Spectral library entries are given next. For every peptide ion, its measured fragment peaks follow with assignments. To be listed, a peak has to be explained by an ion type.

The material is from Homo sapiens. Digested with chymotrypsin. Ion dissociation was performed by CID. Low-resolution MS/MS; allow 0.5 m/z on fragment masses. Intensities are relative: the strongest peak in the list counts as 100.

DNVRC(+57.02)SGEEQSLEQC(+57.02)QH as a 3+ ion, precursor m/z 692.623
444.23 88 y3
555.29 18 y4-NH3
572.23 78 y4
579.51 18 b10-H2O^2 or y9^2
588.45 76 b10^2
631.91 60 b11^2
701.34 100 y5
702.32 25 y5 M+1
743.90 26 b13-H2O^2
753.03 82 b13^2
814.43 71 y6
815.36 21 y6 M+1
817.16 87 b14^2
897.26 21 b15^2
900.44 21 b8-H2O
901.42 62 y7
902.47 18 y7 M+1
961.14 32 b16^2
1047.54 20 b9
Confidence in the match: near certain, 99%

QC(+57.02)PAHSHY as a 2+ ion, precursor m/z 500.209
289.11 5 b2
386.13 3 b3
406.22 5 y3
409.81 3 b7^2
491.55 100 parent-H2O^2
594.24 1 b5
711.34 10 y6
712.40 3 y6 M+1
Confidence in the match: near certain, 99%

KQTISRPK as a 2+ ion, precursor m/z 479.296
239.21 14 b2-H2O
257.15 7 b2
406.59 34 b7^2 or y7-H2O^2
415.41 64 y7^2
470.56 100 parent-H2O^2
487.37 8 y4
600.38 13 y5
684.40 4 y6-NH3
701.44 67 y6
702.35 16 y6 M+1
714.53 5 b6
812.45 15 y7-NH3
829.50 56 y7
830.63 16 y7 M+1
Confidence in the match: near certain, 99%